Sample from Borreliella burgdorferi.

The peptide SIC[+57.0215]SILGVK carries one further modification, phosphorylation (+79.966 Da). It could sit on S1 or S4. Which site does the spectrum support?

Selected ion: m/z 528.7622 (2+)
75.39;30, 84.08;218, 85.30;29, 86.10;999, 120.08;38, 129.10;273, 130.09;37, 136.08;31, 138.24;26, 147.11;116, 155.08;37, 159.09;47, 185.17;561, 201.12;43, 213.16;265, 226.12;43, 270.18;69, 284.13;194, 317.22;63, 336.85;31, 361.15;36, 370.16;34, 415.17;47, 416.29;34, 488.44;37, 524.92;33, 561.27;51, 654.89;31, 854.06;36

Assigned site S4: SIC[+57.0215]S[+79.9663]ILGVK. What is seen for b2 at 201.12 and b3 at 361.15 fits S4 and does not fit S1.

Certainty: probable
Ion assignments: 147.11 is y1, 416.29 is y4, 201.12 is b2, 361.15 is b3, 129.10 is y1-H2O, 130.09 is y1-NH3, 270.18 is int(LGV), 84.08 is immonium K-NH3, 86.10 is immonium L/I